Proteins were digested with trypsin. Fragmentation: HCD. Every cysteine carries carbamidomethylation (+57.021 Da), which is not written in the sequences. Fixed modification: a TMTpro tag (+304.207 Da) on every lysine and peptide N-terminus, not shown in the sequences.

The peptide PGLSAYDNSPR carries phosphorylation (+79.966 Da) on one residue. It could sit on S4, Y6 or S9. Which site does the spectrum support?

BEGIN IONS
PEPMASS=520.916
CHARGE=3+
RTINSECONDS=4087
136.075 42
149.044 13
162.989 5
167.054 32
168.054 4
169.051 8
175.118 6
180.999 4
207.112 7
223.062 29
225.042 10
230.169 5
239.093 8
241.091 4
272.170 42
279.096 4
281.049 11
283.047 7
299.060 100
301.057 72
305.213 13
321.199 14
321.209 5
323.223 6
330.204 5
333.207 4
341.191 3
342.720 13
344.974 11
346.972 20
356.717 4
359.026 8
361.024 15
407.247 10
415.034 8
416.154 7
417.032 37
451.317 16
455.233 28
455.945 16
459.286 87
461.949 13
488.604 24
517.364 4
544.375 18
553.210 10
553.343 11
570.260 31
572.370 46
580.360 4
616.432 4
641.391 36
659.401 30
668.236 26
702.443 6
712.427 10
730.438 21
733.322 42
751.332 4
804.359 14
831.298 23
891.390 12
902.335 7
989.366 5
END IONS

Result: site S9, PGLSAYDNS[Phospho]PR. It is S9, and not Y6, that fits y4 at 553.210 and y5 at 668.236. Compatible with b4 at 659.401, y5 at 668.236 and y6 at 831.298: S9. Not compatible: S4.

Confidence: 99%
Annotation: b2 (459.29) | b3 (572.37) | Imm-Y (136.08) | y2 (272.17) | y6-H3PO4 (733.32) | b4-H2O (641.39) | y5-H3PO4 (570.26) | b4 (659.40) | y4-H3PO4 (455.23) | y5 (668.24) | y6 (831.30) | b5 (730.44) | a3 (544.38) | y7-H3PO4 (804.36) | tag ion (305.21) | y8-H3PO4 (891.39) | b5-H2O (712.43) | y4 (553.21) | y7 (902.34) | y6^2+ (416.15) | y1 (175.12) | a5 (702.44) | y8 (989.37) | internal YD (279.10) | y3-H3PO4 (341.19)